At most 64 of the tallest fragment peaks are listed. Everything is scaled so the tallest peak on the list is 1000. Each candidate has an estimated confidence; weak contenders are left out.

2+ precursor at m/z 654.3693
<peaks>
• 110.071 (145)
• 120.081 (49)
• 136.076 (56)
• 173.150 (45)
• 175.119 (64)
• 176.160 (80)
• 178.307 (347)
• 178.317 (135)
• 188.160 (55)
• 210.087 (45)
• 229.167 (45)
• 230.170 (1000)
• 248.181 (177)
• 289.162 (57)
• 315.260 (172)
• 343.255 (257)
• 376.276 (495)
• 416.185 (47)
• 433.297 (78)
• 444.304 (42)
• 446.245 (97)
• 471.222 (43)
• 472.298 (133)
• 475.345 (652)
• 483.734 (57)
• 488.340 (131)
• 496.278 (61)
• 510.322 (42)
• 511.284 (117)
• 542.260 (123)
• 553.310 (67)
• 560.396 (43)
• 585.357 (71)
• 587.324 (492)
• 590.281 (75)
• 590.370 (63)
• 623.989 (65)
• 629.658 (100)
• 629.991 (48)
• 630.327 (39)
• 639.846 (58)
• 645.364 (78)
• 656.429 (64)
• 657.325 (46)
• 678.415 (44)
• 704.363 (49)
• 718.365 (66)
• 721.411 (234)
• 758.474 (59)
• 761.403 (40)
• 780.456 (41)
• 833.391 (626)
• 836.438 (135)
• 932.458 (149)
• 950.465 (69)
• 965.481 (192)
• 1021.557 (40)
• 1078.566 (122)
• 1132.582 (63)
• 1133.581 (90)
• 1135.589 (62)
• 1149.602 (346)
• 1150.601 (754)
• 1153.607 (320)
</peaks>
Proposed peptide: [TMT6plex]-LEDMDVK[TMT6plex]
Conf.: 99%
Mods: a TMT 6/10/11-plex tag on the N-terminus and a TMT 6/10/11-plex tag on K7; Molecular formula: C51[13C]8H100N10[15N]2O18S; Calculated mass: 1306.7208 Da; Matched intensity: 50%; Bond coverage: 6 of 6; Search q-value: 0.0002; Neutral mass: 1306.724 Da; Order not fixed by the main ion series: none
Peak assignments:
<peaks>
• 110.071 (145) [none]
• 120.081 (49) [none]
• 136.076 (56) [none]
• 173.150 (45) [none]
• 175.119 (64) [none]
• 176.160 (80) [none]
• 178.307 (347) [none]
• 178.317 (135) [none]
• 188.160 (55) [none]
• 210.087 (45) [none]
• 229.167 (45) [none]
• 230.170 (1000) [whole tag]
• 248.181 (177) [none]
• 289.162 (57) [none]
• 315.260 (172) [a1]
• 343.255 (257) [b1]
• 376.276 (495) [y1]
• 416.185 (47) [none]
• 433.297 (78) [none]
• 444.304 (42) [a2]
• 446.245 (97) [none]
• 471.222 (43) [none]
• 472.298 (133) [b2]
• 475.345 (652) [y2]
• 483.734 (57) [none]
• 488.340 (131) [none]
• 496.278 (61) [none]
• 510.322 (42) [none]
• 511.284 (117) [none]
• 542.260 (123) [none]
• 553.310 (67) [none]
• 560.396 (43) [none]
• 585.357 (71) [none]
• 587.324 (492) [b3]
• 590.281 (75) [none]
• 590.370 (63) [y3]
• 623.989 (65) [none]
• 629.658 (100) [none]
• 629.991 (48) [none]
• 630.327 (39) [none]
• 639.846 (58) [none]
• 645.364 (78) [p-H2O²⁺]
• 656.429 (64) [none]
• 657.325 (46) [none]
• 678.415 (44) [none]
• 704.363 (49) [none]
• 718.365 (66) [b4]
• 721.411 (234) [y4]
• 758.474 (59) [none]
• 761.403 (40) [none]
• 780.456 (41) [none]
• 833.391 (626) [b5]
• 836.438 (135) [y5]
• 932.458 (149) [b6]
• 950.465 (69) [none]
• 965.481 (192) [y6]
• 1021.557 (40) [none]
• 1078.566 (122) [none]
• 1132.582 (63) [none]
• 1133.581 (90) [none]
• 1135.589 (62) [none]
• 1149.602 (346) [none]
• 1150.601 (754) [none]
• 1153.607 (320) [none]
</peaks>

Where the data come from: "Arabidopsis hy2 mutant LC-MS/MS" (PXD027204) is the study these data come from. Biological source: Arabidopsis thaliana. Sample details: strain: Col-4; material: seedlings; genotype: wild type; medium: half-strength Murashige and Skoog, 1% sucrose, agar; fraction: 5. Enzyme: trypsin. MS/MS on Orbitrap Fusion Lumos, fragmentation by HCD.